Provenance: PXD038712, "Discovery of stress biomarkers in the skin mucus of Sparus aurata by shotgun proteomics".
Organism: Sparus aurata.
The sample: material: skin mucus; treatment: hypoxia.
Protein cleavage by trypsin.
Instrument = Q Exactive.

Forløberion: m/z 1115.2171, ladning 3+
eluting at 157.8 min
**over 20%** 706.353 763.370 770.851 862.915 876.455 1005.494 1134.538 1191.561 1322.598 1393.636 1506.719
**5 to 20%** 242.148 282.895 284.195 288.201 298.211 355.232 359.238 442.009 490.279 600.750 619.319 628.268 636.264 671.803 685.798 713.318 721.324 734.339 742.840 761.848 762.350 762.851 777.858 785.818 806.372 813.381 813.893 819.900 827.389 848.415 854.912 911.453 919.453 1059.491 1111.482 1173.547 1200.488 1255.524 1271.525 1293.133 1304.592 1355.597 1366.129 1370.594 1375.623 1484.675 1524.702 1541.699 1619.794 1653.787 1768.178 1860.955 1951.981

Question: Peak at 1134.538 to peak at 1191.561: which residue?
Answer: The residue mass of glycine (G) is 57.021, which matches the gap of 57.023.

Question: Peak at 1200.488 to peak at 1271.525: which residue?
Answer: Measured gap 71.037 versus residue mass 71.037: a match to alanine (A).

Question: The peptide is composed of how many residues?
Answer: 33 residues in total.

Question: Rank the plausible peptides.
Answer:
#1 ETAADM[+15.9949]GSHQGVAVLGIALIAMGEEIGSEMALR - secure

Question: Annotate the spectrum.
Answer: 1191.561: y11, 763.370: y7, 1393.636: y13, 1322.598: y12, 876.455: y8, 770.851: b16++, 706.353: y6, 862.915: b18++, 1506.719: y14, 1134.538: y10, 1005.494: y9, 685.798: b14++, 762.851: b16-H2O++ 2nd isotope, 636.264: b13++, 288.201: y2, 827.389: b17++, 1370.594: b14, 490.279: y4, 1271.525: b13, 242.148: GIA internal, 355.232: LGIA internal, 1173.547: y11-H2O, 919.453: b19++, 359.238: y3, 298.211: IAL internal, 762.350: b16-H2O++ isotope, 1200.488: b12, 761.848: b16-H2O++, 1619.794: y15, 619.319: y5, 1653.787: b17, 600.750: b12++, 1484.675: b30-NH3++, 1304.592: y12-H2O, 284.195: AVL internal, 1375.623: y13-H2O, 1860.955: y18

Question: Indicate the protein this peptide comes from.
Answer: 26S proteasome non-ATPase regulatory subunit 2 (PSMD2, A0A671XJV0), residues 639 to 671.

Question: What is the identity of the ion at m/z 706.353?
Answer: m/z 706.353 is labelled y6, which refers to the last 6 residues (SEMALR), charge 1+.

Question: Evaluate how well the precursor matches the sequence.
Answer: The expected m/z is 1115.2159, making the error +1.1 ppm.